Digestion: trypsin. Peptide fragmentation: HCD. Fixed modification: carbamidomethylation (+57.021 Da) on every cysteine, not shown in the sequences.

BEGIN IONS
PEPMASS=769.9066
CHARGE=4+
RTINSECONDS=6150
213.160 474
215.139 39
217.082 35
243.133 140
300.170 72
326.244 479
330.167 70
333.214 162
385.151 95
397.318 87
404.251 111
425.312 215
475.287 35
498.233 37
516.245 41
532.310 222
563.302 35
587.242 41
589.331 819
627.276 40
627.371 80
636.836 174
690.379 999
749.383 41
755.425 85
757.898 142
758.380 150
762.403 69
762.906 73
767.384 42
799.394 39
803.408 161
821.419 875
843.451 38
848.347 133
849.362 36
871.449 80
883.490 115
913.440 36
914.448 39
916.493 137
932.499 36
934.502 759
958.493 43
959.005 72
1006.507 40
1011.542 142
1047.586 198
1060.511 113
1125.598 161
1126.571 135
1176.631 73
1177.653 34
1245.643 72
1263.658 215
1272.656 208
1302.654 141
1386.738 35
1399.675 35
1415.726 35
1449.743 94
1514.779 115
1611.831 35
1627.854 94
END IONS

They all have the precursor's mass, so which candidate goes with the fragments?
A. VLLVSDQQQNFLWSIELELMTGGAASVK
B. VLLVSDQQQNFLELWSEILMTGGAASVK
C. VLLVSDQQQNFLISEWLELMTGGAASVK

The answer is VLLVSDQQQNFLELWSEILMTGGAASVK, option B.

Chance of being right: 99%
Peak annotations:
b2+: 213.160
int LE-CO: 215.139
int SE: 217.082
int LE: 243.133
int LW: 300.170
b3+: 326.244
int SEI: 330.167
y3+: 333.214
a4+: 397.318
y4+: 404.251
b4+: 425.312
y5+: 475.287
int ELWS: 516.245
y6+: 532.310
y7+: 589.331
b6+: 627.371
y8+: 690.379
b7+: 755.425
y9-H2O+: 803.408
y9+: 821.419
b8+: 883.490
y10-H2O+: 916.493
y10+: 934.502
b9+: 1011.542
y11+: 1047.586
b10+: 1125.598
y12+: 1176.631
y13-H2O+: 1245.643
y13+: 1263.658
b11+: 1272.656
y14+: 1449.743
b13+: 1514.779
b14+: 1627.854